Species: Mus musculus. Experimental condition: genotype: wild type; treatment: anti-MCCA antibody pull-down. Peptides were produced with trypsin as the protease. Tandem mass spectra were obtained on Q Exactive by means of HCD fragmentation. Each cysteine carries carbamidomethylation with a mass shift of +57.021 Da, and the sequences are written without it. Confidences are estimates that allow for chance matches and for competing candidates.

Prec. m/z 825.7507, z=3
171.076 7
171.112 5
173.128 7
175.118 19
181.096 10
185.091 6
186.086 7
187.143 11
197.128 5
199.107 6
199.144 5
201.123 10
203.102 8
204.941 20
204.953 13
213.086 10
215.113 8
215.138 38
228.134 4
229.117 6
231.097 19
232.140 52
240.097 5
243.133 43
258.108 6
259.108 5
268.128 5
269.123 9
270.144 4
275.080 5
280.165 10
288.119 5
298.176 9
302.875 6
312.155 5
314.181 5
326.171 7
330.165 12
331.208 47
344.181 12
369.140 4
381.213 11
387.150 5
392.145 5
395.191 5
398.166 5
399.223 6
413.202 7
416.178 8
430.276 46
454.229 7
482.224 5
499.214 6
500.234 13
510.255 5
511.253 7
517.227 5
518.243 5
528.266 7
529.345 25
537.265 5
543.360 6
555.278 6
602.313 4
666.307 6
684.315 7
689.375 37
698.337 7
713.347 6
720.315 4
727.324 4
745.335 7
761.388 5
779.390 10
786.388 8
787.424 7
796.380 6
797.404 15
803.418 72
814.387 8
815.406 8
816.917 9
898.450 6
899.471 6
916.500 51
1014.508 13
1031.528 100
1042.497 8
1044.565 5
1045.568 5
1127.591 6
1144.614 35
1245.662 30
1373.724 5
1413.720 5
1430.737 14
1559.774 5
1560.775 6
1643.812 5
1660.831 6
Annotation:
y1 +R: 175.118
y2 +G: 232.140
y3 +V: 331.208
y4 +V: 430.276
y5 +V: 529.345
y6 +C: 689.375
y7 +N: 803.418
y8 +L: 916.500
y9 +D: 1031.528
y10 +L: 1144.614
y11 +T: 1245.662
y12 +Q: 1373.724
y13 +G: 1430.737
y15 +TE: 1660.831
b2 +IE: 243.133
b3 +T: 344.181
b5 +SS: 518.243
b8 +PTV: 815.406
y2-NH3: 215.113
y3-NH3: 314.181
y7-NH3: 786.388
y8-NH3: 899.471
y9-NH3: 1014.508
y10-NH3: 1127.591
y13-NH3: 1413.720
y15-NH3: 1643.812
b3-H2O: 326.171
b4-H2O: 413.202
b5-H2O: 500.234
b7-H2O: 698.337
b8-H2O: 797.404
b9-H2O: 898.450
a2: 215.138
int. PT-CO: 171.112
int. TV-CO: 173.128
int. PT-H2O: 181.096
int. SP: 185.091
int. GQ: 186.086
int. PT: 199.107
int. VV: 199.144
int. TV: 201.123
int. ET-CO: 203.102
int. ET-H2O: 213.086
int. LN: 228.134
int. LD: 229.117
int. ET: 231.097
int. NC: 275.080
int. PTV-H2O: 280.165
int. TEG: 288.119
int. PTV: 298.176
int. VTE-H2O: 312.155
int. VTE: 330.165
int. PTVT: 399.223
int. TEGQ: 416.178
int. PTVTE: 528.266
Call: IETSSPTVTEGQTLDLNCVVVGR (99%)
Elemental formula: C103H175N29O39S
Monoisotopic mass: 2474.2323 Da
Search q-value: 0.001
Species: Mus musculus